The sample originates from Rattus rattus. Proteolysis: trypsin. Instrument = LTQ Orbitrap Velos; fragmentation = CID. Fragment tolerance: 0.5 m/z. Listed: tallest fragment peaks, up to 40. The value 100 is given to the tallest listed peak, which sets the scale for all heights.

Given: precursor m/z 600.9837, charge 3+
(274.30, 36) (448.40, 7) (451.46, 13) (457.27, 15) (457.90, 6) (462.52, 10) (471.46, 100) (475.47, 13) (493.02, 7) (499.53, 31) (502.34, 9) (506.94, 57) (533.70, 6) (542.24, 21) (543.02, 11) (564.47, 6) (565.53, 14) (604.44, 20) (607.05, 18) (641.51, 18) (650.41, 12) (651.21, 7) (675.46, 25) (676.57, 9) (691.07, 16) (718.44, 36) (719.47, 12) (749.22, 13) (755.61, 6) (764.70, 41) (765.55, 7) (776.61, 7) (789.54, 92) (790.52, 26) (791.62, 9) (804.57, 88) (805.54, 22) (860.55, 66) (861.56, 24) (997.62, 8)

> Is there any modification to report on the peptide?
Yes, the peptide is modified: an iTRAQ 8-plex tag on the N-terminus.

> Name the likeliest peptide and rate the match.
[iTRAQ8plex]-GLEAEHAAESVEVR (0.99)

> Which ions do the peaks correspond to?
{"471.46": "b6++", "789.54": "y7+", "804.57": "b5+", "860.55": "y8+", "506.94": "b7++", "764.70": "b12++", "718.44": "y6+", "274.30": "y2+", "499.53": "y9++", "790.52": "y7+ isotope", "675.46": "b4+", "861.56": "y8+ isotope", "805.54": "b5+ isotope", "542.24": "b8++", "604.44": "b3+", "641.51": "b10-H2O++", "607.05": "b9++", "691.07": "b11-H2O++", "475.47": "b2+", "719.47": "y6+ isotope", "650.41": "b10++", "502.34": "y4+", "676.57": "b4+ isotope", "997.62": "y9+", "776.61": "a5+", "755.61": "b12-H2O++"}

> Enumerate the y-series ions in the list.
y2, y4, y6, y7, y8 and y9.

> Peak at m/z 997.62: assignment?
The peak at m/z 997.62 is assigned to y9+, which represents the last 9 residues (HAAESVEVR), charge 1+.

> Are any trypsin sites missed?
Missed sites: 0.

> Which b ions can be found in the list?
b2, b3, b4, b5, b6, b7, b8, b9, b10 and b12.